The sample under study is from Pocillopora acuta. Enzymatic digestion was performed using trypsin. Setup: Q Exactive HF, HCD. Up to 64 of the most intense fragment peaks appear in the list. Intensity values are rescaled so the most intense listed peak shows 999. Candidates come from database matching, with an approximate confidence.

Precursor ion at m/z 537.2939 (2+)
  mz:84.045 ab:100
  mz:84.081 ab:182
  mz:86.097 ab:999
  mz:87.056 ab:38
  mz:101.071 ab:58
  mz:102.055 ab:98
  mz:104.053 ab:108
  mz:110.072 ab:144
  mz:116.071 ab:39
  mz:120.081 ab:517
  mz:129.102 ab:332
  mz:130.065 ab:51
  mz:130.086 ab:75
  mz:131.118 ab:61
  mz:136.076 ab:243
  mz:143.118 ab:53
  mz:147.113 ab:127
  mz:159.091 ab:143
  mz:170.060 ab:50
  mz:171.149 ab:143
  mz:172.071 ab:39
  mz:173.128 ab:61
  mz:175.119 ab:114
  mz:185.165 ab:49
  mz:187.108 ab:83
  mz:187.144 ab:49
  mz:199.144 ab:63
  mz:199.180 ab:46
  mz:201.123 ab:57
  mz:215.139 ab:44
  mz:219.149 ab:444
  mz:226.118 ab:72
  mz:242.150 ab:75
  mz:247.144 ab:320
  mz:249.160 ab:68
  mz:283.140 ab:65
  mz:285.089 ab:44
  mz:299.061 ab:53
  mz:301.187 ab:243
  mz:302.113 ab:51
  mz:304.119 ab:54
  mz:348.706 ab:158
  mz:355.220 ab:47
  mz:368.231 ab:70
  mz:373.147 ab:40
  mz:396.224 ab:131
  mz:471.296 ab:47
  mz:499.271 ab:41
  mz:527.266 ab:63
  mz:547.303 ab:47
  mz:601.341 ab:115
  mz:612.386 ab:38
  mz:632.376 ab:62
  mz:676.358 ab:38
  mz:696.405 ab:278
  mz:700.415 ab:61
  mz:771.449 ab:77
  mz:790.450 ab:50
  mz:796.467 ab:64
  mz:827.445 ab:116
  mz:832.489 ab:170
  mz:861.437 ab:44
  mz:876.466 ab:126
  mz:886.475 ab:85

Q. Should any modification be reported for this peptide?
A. Modifications to report: none.

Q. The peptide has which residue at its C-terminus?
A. The residue is lysine (K).

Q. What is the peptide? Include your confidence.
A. FVMPQGLPGK (99%)

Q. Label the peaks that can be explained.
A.
* 86.097 = imm(L/I)
* 120.081 = imm(F)
* 219.149 = a2
* 129.102 = y1-H2O
* 247.144 = b2
* 696.405 = y7
* 301.187 = y3
* 84.081 = imm(K-NH3)
* 348.706 = y7²⁺
* 396.224 = PQGL internal
* 147.113 = y1
* 827.445 = y8
* 104.053 = imm(M)
* 84.045 = imm(Q-NH3)
* 187.108 = y2-NH3
* 130.086 = y1-NH3
* 226.118 = PQ internal
* 283.140 = PQG internal
* 101.071 = imm(Q)
* 471.296 = y5

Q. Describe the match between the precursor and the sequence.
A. Taking 537.2942 as the calculated m/z, the error equals -0.6 ppm.

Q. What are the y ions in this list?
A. y1, y3, y5, y7 and y8.

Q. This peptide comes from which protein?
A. Peptidase M12B domain-containing protein (PMEA_00020468, A0AAU9XD30, Pocillopora meandrina), residues 471 to 480.

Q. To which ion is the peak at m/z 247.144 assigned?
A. That peak, m/z 247.144, is b2: the first 2 residues (FV), charge 1+.